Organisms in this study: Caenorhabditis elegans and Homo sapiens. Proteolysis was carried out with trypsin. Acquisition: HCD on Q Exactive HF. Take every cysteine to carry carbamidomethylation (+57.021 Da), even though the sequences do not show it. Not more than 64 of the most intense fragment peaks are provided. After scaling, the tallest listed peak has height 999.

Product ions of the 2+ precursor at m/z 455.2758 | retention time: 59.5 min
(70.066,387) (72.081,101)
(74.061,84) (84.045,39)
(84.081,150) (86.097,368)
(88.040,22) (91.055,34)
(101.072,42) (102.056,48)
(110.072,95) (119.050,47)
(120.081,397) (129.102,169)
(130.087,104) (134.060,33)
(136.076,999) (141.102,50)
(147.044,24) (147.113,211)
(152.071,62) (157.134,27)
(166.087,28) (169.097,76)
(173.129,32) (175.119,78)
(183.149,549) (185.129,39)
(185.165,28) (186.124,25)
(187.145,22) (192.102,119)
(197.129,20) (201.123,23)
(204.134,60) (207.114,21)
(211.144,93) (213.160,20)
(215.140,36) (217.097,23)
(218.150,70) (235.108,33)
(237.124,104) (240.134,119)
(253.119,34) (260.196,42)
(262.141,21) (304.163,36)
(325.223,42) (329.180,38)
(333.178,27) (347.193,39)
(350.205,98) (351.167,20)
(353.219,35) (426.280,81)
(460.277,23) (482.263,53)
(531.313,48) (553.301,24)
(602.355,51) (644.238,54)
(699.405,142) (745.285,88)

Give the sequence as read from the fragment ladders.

The precursor ion (m/z 455.2758, charge 2+) has a neutral mass of 908.537 Da.

We read the y series from the C-terminus, starting from water plus a proton (19.018):
y1 147.113: +128.095 = K
y2 218.150: +71.037 = A
y3 347.193: +129.043 = E
y4 460.277: +113.084 = L/I
y5 531.313: +71.036 = A
y6 602.355: +71.042 = A
y7 699.405: +97.050 = P
Last y -> MH+ (whole peptide): 210.14 = a gap that fits L/I + P (order open)

These steps get as far as [210.14]PAALEAK, leaving the gaps open. Read L as L or I.

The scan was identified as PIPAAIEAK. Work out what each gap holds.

PI accounts for the 210.14 gap (calc. 210.137).
Its calculated mass is 908.533 Da, and the precursor gives 908.537.

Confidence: firm
Explained peaks: 70.07 (imm P), 84.05 (imm E-H2O), 84.08 (imm K-NH3), 86.10 (imm L/I), 102.06 (imm E), 129.10 (y1-H2O), 130.09 (y1-NH3), 147.11 (y1), 183.15 (a2), 201.12 (y2-NH3), 211.14 (b2), 218.15 (y2), 240.13 (int(PAA)), 329.18 (y3-H2O), 347.19 (y3), 350.21 (y7^2+), 353.22 (int(IPAA)), 460.28 (y4), 482.26 (int(PAAIE)), 531.31 (y5), 553.30 (int(PAAIEA)), 602.36 (y6), 699.41 (y7)